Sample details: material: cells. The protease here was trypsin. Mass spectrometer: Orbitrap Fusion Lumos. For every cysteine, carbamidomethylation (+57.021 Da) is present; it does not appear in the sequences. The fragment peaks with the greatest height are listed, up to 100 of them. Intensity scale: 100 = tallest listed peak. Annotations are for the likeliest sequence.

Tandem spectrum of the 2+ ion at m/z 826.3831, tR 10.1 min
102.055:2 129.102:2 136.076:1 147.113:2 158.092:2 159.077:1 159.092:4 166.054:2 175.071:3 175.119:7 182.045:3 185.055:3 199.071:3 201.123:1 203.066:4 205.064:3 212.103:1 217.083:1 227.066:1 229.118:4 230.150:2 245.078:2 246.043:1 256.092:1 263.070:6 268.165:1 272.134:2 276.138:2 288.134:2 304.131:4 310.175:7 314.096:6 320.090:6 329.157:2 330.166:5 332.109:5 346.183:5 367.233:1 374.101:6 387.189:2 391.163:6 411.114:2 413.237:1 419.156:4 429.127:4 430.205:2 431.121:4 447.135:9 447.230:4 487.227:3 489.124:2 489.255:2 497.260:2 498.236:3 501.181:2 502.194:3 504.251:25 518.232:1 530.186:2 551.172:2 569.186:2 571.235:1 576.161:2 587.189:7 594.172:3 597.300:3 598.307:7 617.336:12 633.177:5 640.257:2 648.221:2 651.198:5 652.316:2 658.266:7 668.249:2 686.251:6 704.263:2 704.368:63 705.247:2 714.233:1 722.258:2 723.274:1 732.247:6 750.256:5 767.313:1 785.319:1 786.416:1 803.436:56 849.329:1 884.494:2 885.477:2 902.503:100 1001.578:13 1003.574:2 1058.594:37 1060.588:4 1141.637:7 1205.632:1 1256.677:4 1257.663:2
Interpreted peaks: 102.055 (immonium E), 158.092 (y1-NH3), 159.077 (int GT), 175.071 (a2), 175.119 (y1), 185.055 (b2-H2O), 199.071 (int SE-H2O), 201.123 (int SL), 203.066 (b2), 205.064 (int M(+15.99)G), 217.083 (int SE), 227.066 (int ED-H2O), 245.078 (int ED), 263.070 (int DM(+15.99)), 272.134 (y2-NH3), 304.131 (int M(+15.99)GV), 314.096 (b3-H2O), 320.090 (int DM(+15.99)G), 329.157 (y3-NH3), 332.109 (b3), 346.183 (y3), 419.156 (int DM(+15.99)GV), 429.127 (b4-H2O), 430.205 (y4-NH3), 447.135 (b4), 447.230 (y4), 487.227 (y5-NH3), 504.251 (y5), 576.161 (b5-H2O), 587.189 (b6-CH4SO), 594.172 (b5), 617.336 (y6), 633.177 (b6-H2O), 651.198 (b6), 652.316 (y13-NH3²⁺), 704.368 (y7), 732.247 (b7-H2O), 750.256 (b7), 786.416 (y8-NH3), 803.436 (y8), 849.329 (b8), 884.494 (y9-H2O), 885.477 (y9-NH3), 902.503 (y9), 1001.578 (y10), 1058.594 (y11), 1141.637 (y12-CH4SO), 1205.632 (y12)
Putative IDs:
  DSEDM(+15.99)GVVVSLGTGNR (prob. 99%)
PTMs: oxidation on M5
Molecular formula: C65H110N20O28S
Mass error: -0.2 ppm
Matched intensity: 77%
Bonds covered: 13 of 15
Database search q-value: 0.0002
Residues the ladder does not order: D1-S2, G14-N15